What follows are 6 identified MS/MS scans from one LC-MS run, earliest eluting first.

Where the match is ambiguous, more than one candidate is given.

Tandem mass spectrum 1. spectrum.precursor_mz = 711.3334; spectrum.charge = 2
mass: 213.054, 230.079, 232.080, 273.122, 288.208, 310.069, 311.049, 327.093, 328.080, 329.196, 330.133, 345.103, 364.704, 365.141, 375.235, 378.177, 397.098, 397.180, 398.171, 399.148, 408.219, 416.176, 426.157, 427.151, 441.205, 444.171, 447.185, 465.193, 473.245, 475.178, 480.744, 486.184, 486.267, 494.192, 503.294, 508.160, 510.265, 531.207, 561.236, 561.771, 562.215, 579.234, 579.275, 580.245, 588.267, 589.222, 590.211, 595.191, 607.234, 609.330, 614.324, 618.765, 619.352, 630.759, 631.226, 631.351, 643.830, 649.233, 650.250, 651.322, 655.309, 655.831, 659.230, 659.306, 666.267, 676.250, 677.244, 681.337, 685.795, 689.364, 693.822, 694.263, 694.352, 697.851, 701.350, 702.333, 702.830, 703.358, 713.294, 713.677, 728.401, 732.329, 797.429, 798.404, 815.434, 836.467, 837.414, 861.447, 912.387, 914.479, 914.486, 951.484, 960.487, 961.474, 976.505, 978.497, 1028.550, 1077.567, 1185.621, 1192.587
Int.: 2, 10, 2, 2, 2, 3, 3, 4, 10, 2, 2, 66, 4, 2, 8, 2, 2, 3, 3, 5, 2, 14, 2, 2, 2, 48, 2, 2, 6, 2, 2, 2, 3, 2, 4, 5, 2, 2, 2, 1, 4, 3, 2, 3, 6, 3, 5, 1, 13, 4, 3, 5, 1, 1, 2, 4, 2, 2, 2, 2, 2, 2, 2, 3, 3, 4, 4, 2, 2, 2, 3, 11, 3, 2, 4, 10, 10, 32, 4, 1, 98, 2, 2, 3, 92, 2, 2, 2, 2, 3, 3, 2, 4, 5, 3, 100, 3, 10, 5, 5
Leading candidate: NDDVYSPQQSIR (0.99)
Explained intensity: 75%
Ion assignments:
| m/z | ion |
|---|---|
| 375.235 | y_3 +SIR |
| 503.294 | y_4 +Q |
| 631.351 | y_5 +Q |
| 728.401 | y_6 +P |
| 364.704 | y_6(2+) |
| 815.434 | y_7 +S |
| 408.219 | y_7(2+) |
| 978.497 | y_8 +Y |
| 1077.567 | y_9 +V |
| 1192.587 | y_10 +D |
| 230.079 | b_2 +ND |
| 345.103 | b_3 +D |
| 444.171 | b_4 +V |
| 607.234 | b_5 +Y |
| 694.263 | b_6 +S |
| 486.267 | y_4-NH3 |
| 614.324 | y_5-NH3 |
| 797.429 | y_7-H2O |
| 798.404 | y_7-NH3 |
| 960.487 | y_8-H2O |
| 961.474 | y_8-NH3 |
| 480.744 | y_8-H2O(2+) |
| 213.054 | b_2-NH3 |
| 327.093 | b_3-H2O |
| 328.080 | b_3-NH3 |
| 426.157 | b_4-H2O |
| 589.222 | b_5-H2O |
| 590.211 | b_5-NH3 |
| 676.250 | b_6-H2O |
| 677.244 | b_6-NH3 |
| 416.176 | a_4 |
| 666.267 | a_6 |
| 702.333 | prec-H2O(2+) |
| 702.830 | prec-NH3(2+) |
| 441.205 | int. SPQQ |
| 465.193 | int. DVYS |

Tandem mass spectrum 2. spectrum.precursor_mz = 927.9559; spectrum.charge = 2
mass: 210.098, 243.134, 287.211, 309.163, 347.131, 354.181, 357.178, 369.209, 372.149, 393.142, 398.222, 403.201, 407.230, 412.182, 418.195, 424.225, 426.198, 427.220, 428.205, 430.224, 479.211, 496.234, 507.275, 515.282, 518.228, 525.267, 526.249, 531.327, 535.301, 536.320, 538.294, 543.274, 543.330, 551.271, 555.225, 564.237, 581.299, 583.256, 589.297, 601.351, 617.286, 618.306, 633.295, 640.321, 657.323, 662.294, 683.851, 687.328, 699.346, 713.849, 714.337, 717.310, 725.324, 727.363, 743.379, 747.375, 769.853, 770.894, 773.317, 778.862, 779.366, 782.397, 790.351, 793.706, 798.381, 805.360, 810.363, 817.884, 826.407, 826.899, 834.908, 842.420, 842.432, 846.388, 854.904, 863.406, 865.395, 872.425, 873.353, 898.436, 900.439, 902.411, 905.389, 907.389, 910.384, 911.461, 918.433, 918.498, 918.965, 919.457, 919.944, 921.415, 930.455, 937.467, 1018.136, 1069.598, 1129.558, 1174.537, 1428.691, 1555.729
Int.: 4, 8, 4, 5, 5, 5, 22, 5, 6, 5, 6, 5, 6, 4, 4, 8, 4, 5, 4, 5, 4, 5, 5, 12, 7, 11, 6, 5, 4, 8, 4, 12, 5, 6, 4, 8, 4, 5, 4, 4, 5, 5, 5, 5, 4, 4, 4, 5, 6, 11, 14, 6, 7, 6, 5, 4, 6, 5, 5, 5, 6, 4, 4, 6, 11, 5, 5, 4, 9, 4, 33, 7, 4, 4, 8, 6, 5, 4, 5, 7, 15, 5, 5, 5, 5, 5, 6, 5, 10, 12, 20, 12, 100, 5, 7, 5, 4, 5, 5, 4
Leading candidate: SVIENPSDISYDKYPK (0.99)
Explained intensity: 28%
Ion assignments:
| m/z | ion |
|---|---|
| 407.230 | y_3 +YPK |
| 900.439 | y_7 |
| 507.275 | y_8(2+) +I |
| 713.849 | y_12(2+) |
| 1555.729 | y_13 +E |
| 834.908 | y_14(2+) +I |
| 543.274 | b_5 |
| 640.321 | b_6 +P |
| 727.363 | b_7 +S |
| 854.904 | b_15(2+) |
| 769.853 | y_13-NH3(2+) |
| 826.407 | y_14-NH3(2+) |
| 525.267 | b_5-H2O |
| 526.249 | b_5-NH3 |
| 937.467 | b_9-H2O |
| 846.388 | b_15-NH3(2+) |
| 515.282 | a_5 |
| 918.965 | prec-H2O(2+) |
| 919.457 | prec-NH3(2+) |
| 357.178 | int. IEN |
| 479.211 | int. DISY |

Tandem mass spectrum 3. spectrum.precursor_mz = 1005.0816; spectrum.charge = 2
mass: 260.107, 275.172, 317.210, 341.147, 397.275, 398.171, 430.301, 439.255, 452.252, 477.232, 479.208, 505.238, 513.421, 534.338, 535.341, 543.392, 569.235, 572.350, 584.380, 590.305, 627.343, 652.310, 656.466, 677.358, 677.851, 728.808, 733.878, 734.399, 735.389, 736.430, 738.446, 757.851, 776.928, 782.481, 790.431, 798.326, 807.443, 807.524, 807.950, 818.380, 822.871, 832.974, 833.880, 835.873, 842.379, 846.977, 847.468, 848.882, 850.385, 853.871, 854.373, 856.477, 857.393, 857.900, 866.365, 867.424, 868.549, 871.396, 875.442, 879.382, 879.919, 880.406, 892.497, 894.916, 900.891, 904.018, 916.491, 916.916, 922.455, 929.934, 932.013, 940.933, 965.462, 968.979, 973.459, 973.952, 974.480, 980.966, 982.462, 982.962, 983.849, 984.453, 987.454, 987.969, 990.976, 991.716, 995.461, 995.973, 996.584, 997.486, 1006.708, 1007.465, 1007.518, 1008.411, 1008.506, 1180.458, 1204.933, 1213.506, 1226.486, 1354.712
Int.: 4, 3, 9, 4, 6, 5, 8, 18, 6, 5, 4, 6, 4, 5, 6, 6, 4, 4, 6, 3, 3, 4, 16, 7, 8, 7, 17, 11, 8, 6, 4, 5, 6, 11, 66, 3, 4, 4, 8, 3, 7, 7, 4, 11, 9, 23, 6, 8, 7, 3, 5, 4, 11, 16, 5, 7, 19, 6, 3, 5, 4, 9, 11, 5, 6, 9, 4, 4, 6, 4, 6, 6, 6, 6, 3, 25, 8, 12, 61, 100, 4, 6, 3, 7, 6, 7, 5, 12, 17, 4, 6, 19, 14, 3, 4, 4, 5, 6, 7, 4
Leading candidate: LLAVHHENVQPDILILGK (0.98)
Explained intensity: 25%
Ion assignments:
| m/z | ion |
|---|---|
| 430.301 | y_4 |
| 543.392 | y_5 +L |
| 656.466 | y_6 +I |
| 868.549 | y_8 +PD |
| 856.477 | y_15(2+) |
| 397.275 | b_4 |
| 534.338 | b_5 +H |
| 677.358 | b_12(2+) |
| 733.878 | b_13(2+) +I |
| 790.431 | b_14(2+) +L |
| 846.977 | b_15(2+) +I |
| 932.013 | b_17(2+) +LG |
| 847.468 | y_15-H2O(2+) |
| 996.584 | prec-NH3(2+) |
| 341.147 | int. QPD |
| 439.255 | int. PDIL |

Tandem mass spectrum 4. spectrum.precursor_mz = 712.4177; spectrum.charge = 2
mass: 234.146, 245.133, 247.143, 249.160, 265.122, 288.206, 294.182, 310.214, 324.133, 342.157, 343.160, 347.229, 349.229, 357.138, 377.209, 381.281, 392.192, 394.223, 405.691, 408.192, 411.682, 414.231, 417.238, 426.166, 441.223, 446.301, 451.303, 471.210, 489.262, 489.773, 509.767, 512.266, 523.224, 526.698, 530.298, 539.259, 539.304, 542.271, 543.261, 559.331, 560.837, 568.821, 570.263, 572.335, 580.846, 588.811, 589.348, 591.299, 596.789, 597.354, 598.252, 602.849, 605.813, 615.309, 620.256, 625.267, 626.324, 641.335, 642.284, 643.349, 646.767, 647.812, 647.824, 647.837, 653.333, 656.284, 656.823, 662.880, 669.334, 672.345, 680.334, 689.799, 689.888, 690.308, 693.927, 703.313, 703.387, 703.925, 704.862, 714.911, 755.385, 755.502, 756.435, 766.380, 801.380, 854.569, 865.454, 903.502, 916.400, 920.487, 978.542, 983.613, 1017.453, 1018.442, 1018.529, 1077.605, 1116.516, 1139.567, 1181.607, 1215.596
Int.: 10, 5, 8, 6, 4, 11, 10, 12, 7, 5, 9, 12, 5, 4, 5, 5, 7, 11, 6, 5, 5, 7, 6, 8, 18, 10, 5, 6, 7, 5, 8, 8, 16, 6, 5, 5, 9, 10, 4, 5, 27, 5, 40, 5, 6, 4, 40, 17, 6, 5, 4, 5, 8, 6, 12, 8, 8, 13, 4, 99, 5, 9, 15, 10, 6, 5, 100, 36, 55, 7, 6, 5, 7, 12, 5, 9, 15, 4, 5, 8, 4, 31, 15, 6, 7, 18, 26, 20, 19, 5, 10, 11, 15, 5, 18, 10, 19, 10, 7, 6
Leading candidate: VFGHEVPVIVLSK (0.99)
Explained intensity: 35%
Ion assignments:
| m/z | ion |
|---|---|
| 234.146 | y_2 +SK |
| 347.229 | y_3 +L |
| 446.301 | y_4 +V |
| 755.502 | y_7 +PVI |
| 854.569 | y_8 +V |
| 983.613 | y_9 +E |
| 560.837 | y_10(2+) +H |
| 589.348 | y_11(2+) +G |
| 662.880 | y_12(2+) +F |
| 247.143 | b_2 +VF |
| 441.223 | b_4 +GH |
| 570.263 | b_5 +E |
| 669.334 | b_6 +V |
| 766.380 | b_7 +P |
| 865.454 | b_8 +V |
| 978.542 | b_9 +I |
| 489.773 | b_9(2+) |
| 1077.605 | b_10 +V |
| 539.304 | b_10(2+) |
| 530.298 | b_10-H2O(2+) |
| 542.271 | a_5 |
| 641.335 | a_6 |
| 310.214 | int. PVI |
| 342.157 | int. FGH |
Likely also present: MLYDFLPENKR [z=2] - b_2 245.133, b_3 408.192, b_4 523.224, y_5 643.349, y_6 756.435, y_7 903.502, y_8 1018.529

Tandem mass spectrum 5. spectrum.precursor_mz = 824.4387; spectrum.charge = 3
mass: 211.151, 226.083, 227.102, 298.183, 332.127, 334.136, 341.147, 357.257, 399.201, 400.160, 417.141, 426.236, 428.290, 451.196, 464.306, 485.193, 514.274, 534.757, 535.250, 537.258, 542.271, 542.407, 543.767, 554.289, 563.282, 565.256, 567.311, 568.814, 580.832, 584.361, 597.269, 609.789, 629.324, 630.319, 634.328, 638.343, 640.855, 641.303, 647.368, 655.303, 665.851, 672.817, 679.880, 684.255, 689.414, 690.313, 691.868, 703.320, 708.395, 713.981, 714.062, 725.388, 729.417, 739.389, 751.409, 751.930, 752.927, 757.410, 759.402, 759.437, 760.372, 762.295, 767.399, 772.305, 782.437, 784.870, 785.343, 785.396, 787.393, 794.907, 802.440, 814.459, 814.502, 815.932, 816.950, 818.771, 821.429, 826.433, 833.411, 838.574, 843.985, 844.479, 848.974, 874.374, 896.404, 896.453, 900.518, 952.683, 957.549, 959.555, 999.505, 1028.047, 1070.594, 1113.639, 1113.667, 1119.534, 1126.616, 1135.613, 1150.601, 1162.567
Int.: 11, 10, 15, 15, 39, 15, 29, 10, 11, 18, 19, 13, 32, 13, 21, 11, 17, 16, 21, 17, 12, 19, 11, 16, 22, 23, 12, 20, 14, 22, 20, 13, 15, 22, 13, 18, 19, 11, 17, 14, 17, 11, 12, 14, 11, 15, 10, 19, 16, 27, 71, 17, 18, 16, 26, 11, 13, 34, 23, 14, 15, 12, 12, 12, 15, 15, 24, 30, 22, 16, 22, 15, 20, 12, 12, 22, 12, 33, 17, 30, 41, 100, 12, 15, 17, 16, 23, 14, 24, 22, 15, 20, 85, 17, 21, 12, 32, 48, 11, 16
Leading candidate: MAEPENIIAFLEADLESKLPLK (0.90)
Explained intensity: 22%
Ion assignments:
| m/z | ion |
|---|---|
| 357.257 | y_3 +PLK |
| 814.502 | y_7 |
| 464.306 | y_8(2+) +L |
| 1113.639 | y_10 +AD |
| 751.930 | y_13(2+) +FLE |
| 843.985 | y_15(2+) +IA |
| 900.518 | y_16(2+) +I |
| 957.549 | y_17(2+) +N |
| 1070.594 | y_19(2+) +PE |
| 714.062 | y_19(3+) |
| 332.127 | b_3 +MAE |
| 785.343 | b_7 |
| 1126.616 | y_20-NH3(2+) |
| 818.771 | prec-NH3(3+) |

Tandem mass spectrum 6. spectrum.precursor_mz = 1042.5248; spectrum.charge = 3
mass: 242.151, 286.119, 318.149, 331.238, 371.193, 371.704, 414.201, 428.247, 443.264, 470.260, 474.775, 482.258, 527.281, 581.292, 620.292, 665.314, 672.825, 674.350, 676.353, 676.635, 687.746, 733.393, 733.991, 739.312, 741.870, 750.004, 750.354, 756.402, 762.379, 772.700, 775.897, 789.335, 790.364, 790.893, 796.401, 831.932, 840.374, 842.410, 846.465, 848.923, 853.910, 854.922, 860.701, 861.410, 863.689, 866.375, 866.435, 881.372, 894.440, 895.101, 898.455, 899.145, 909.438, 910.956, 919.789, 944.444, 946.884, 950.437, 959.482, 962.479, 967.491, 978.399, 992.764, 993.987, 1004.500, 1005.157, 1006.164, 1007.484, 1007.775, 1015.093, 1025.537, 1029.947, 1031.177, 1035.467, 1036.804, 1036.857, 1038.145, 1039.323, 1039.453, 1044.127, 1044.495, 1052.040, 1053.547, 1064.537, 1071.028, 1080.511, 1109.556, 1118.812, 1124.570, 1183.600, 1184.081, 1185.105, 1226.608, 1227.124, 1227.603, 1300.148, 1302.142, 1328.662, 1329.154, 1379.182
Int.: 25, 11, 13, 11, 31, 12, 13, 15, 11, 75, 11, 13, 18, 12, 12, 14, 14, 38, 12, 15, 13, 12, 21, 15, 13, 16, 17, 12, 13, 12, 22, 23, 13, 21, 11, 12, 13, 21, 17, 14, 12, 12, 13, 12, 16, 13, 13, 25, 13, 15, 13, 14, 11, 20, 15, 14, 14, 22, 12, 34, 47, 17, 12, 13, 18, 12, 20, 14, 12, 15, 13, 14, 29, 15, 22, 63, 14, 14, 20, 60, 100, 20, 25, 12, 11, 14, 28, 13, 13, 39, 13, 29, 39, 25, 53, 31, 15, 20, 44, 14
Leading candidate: IQEVGFSFDGIILNAGAYTHTSIGLGDAMK (0.90)
Explained intensity: 23%
Source protein: 3-dehydroquinate dehydratase (aroQ, A0A1G5JFZ9)
Ion assignments:
| m/z | ion |
|---|---|
| 853.910 | y_17(2+) |
| 1052.040 | y_21(2+) |
| 1109.556 | y_22(2+) +D |
| 1226.608 | y_24(2+) +SF |
| 1300.148 | y_25(2+) +F |
| 1328.662 | y_26(2+) +G |
| 242.151 | b_2 +IQ |
| 371.193 | b_3 +E |
| 470.260 | b_4 +V |
| 527.281 | b_5 +G |
| 674.350 | b_6 +F |
| 1080.511 | b_10 |
| 1036.857 | prec-NH3(3+) |
| 1329.154 | y_26(2+)+i |

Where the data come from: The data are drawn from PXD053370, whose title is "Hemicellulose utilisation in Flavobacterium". The sample was taken from Flavobacterium sp. F52. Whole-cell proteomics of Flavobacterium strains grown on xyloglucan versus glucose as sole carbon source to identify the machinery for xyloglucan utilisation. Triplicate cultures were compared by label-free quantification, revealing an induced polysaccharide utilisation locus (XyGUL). Sample details: strain: DSM2064 (UW101); material: whole cells; medium: minimal A medium with xyloglucan. Digestion: trypsin. MS instrument: Orbitrap Fusion.